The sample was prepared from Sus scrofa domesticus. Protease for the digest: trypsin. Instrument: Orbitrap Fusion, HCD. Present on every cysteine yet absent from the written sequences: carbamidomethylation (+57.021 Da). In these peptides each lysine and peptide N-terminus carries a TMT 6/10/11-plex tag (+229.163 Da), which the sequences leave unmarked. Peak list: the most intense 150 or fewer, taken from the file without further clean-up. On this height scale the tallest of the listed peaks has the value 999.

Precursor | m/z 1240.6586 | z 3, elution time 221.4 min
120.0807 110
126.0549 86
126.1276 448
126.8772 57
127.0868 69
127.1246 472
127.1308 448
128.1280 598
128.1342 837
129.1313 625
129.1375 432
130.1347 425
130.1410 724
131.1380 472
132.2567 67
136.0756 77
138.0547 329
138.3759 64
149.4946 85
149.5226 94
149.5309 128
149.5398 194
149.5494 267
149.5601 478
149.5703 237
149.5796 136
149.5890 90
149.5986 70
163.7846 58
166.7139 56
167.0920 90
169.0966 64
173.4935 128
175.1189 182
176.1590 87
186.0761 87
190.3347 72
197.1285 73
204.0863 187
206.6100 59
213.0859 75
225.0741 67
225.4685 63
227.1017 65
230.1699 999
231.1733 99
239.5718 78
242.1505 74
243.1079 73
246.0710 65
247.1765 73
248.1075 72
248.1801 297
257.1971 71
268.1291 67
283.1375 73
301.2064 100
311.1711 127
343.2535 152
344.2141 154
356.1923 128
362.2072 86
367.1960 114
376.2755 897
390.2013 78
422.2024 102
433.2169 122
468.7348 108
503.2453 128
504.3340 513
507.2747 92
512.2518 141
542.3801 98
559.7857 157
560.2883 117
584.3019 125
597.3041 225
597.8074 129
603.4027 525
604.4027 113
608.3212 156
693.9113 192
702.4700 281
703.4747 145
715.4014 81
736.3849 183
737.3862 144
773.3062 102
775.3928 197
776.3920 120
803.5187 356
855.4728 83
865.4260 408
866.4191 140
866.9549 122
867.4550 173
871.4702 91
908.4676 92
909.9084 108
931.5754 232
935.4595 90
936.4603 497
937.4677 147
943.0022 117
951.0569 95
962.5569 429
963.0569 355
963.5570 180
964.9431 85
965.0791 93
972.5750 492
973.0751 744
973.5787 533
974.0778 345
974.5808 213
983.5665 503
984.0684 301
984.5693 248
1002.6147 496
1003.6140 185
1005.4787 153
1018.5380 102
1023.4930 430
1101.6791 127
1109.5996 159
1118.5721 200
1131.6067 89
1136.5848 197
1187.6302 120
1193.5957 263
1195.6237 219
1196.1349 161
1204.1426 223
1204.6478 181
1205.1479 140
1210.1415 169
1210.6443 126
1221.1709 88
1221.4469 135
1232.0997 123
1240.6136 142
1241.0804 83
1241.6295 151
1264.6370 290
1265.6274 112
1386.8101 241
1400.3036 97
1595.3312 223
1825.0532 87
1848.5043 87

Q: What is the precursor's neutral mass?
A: That works out to 3718.954 Da: (m/z − 1.00728) × 3.

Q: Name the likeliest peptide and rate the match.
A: NYTQEASLGALQNLTAGSGPMPTSVAQTVVQK - 0.99

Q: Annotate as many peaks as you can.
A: 230.17 (tag ion), 376.28 (y1), 128.13 (tag reporter), 130.14 (tag reporter), 129.13 (tag reporter), 128.13 (tag reporter), 603.40 (y3), 504.33 (y2), 936.46 (b6), 1002.61 (y7), 131.14 (tag reporter), 127.12 (tag reporter), 126.13 (tag reporter), 127.13 (tag reporter), 129.14 (tag reporter), 1023.49 (b7), 130.13 (tag reporter), 865.43 (b5), 803.52 (y5), 1264.64 (b10), 702.47 (y4), 1193.60 (b9), 1386.81 (y11), 931.58 (y6), 1118.57 (b8-H2O), 1136.58 (b8), 693.91 (y11^2), 1003.61 (y7+i), 736.38 (b4), 608.32 (b3), 344.21 (b1), 1005.48 (b7-H2O), 937.47 (b6+i), 703.47 (y4+i), 737.39 (b4+i), 356.19 (int(LQN)), 1101.68 (y8), 584.30 (int(PTSVAQ)), 604.40 (y3+i), 231.17 (tag ion+i), 507.27 (b2), 908.47 (a6), 871.47 (y15-NH3^2), 136.08 (Y immonium), 242.15 (int(LGA))

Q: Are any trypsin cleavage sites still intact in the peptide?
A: No, none.